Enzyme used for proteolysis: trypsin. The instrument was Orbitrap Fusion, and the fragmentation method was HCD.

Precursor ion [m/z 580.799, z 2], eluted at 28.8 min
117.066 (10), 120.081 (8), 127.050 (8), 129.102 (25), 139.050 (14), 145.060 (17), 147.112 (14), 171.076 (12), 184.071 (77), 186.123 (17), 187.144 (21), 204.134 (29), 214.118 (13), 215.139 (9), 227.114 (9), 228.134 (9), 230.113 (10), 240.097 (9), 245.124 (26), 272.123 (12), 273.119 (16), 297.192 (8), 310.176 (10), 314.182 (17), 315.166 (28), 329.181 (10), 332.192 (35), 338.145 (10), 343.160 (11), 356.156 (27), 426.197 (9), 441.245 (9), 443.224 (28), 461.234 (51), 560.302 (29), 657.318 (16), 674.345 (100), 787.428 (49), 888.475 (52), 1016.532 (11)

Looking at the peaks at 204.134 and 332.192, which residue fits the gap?
Gap 128.058: glutamine (Q), residue mass 128.059.

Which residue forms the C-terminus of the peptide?
Residue: lysine (K).

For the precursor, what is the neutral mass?
From (m/z − 1.00728) × 2 we get 1159.583 Da.

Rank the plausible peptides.
GSGATINVEQGK
Certainty: 99%

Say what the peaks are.
147.112 = y1, 204.134 = y2, 332.192 = y3, 461.234 = y4, 560.302 = y5, 674.345 = y6, 787.428 = y7, 888.475 = y8, 1016.532 = y10, 145.060 = b2, 273.119 = b4, 129.102 = y1-H2O, 186.123 = y2-H2O, 314.182 = y3-H2O, 315.166 = y3-NH3, 443.224 = y4-H2O, 657.318 = y6-NH3, 127.050 = b2-H2O, 184.071 = b3-H2O, 356.156 = b5-H2O, 117.066 = a2, 245.124 = a4, 187.144 = internal TI-CO, 214.118 = internal NV, 215.139 = internal TI, 228.134 = internal IN, 230.113 = internal GAT, 329.181 = internal TIN, 343.160 = internal NVE

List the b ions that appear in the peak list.
b2 and b4.